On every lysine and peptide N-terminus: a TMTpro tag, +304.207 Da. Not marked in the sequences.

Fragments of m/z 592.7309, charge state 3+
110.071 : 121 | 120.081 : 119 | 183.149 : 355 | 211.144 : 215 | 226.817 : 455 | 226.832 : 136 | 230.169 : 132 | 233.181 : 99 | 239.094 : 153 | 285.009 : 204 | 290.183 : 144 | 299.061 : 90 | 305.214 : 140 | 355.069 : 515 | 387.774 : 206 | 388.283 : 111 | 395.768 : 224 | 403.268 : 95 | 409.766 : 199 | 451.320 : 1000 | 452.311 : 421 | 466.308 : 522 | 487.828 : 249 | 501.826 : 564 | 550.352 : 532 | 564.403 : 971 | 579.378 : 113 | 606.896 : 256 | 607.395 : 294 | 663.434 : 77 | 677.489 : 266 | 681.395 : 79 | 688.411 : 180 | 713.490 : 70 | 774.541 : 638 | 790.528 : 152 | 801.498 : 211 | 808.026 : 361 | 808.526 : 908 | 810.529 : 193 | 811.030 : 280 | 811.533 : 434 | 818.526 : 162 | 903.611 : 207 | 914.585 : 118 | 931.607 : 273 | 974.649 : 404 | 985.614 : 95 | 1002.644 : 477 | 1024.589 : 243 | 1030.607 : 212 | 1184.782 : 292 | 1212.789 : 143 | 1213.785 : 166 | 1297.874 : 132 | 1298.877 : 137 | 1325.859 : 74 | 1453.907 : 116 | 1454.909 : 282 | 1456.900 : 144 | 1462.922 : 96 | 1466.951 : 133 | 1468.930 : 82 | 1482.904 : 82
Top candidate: RLMLLAPIIK [99%]
PTMs: only the fixed ones; Chemical formula: C71[13C]14H152N16[15N]4O17S; Precursor error: -0.4 ppm; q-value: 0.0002; Neutral mass: 1775.171 Da; Order not shown by the fragments: R1-L4
Labelled peaks:
m/z 183.149: int(PI-CO)
m/z 211.144: int(PI)
m/z 305.214: whole tag
m/z 387.774: y4 2+
m/z 409.766: b4 2+
m/z 451.320: y1
m/z 466.308: b5 2+
m/z 501.826: b6 2+
m/z 550.352: b7 2+
m/z 564.403: y2
m/z 606.896: b8 2+
m/z 607.395: b8 2+ 13C
m/z 663.434: b9 2+
m/z 677.489: y3
m/z 688.411: b3-NH3
m/z 774.541: y4
m/z 790.528: a4
m/z 801.498: b4-NH3
m/z 818.526: b4
m/z 903.611: a5
m/z 914.585: b5-NH3
m/z 931.607: b5
m/z 974.649: a6
m/z 985.614: b6-NH3
m/z 1002.644: b6
m/z 1184.782: a8
m/z 1212.789: b8
m/z 1213.785: b8 13C
m/z 1297.874: a9
m/z 1298.877: a9 13C
m/z 1325.859: b9

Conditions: Peptides were generated by digestion with trypsin. Acquisition instrument: Orbitrap Fusion Lumos.